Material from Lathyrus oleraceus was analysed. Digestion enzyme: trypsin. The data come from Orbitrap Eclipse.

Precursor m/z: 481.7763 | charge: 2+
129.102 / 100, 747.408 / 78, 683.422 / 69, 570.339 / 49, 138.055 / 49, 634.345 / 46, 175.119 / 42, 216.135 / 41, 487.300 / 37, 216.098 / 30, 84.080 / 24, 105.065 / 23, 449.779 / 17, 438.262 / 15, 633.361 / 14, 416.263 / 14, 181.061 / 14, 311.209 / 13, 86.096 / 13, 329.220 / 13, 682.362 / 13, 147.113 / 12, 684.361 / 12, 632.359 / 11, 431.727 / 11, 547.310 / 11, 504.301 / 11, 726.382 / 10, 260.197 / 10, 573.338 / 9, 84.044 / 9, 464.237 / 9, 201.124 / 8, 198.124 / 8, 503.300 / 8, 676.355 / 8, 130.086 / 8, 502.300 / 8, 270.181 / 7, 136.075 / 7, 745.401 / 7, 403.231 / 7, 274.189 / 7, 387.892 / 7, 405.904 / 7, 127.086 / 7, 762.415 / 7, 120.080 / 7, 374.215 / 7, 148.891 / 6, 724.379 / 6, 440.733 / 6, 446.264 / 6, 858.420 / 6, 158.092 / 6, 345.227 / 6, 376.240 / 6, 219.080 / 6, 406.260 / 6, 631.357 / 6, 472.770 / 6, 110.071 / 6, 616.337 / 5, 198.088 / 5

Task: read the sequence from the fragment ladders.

Precursor at m/z 481.7763 and 2+, hence neutral mass 961.538 Da.

y fragments, read from the C-terminus, starting with one water and one proton (19.018):
y1 175.119: +156.101 = R
y2 274.189: +99.070 = V
y3 345.227: +71.038 = A
y4 416.263: +71.036 = A
y5 487.300: +71.037 = A
From: last y ion; to: whole peptide (MH+); difference: 475.25 = a gap that this step does not resolve

From the N-terminus, the b series, with one proton (1.007) as its origin:
b2 216.135: +215.128 = a gap consistent with K + S
b3 329.220: +113.085 = L/I

Across the two ladders, b 329.220 to the complement of y 487.300: 147.03 = M(+15.99)

Sequence with mass gaps: <215.128>LM[Oxidation]AAAVR. Leu and Ile weigh the same, so both are written L.

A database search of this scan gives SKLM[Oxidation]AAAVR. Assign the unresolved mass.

215.128 Da is SK, whose residues add up to 215.127.
Peptide mass: 961.538 Da (calculated).

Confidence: 99%
Labelled peaks: 84.080 imm K-NH3 | 86.096 imm L/I | 158.092 y(1)-NH3 | 175.119 y(1) | 198.124 b(2)-H2O | 216.135 b(2) | 274.189 y(2) | 311.209 b(3)-H2O | 329.220 b(3) | 345.227 y(3) | 374.215 y(7)^2 | 406.260 y(8)-CH4SO^2 | 416.263 y(4) | 438.262 y(8)^2 | 449.779 precursor-CH4SO^2 | 472.770 precursor-H2O^2 | 487.300 y(5) | 570.339 y(6)-CH4SO | 683.422 y(7)-CH4SO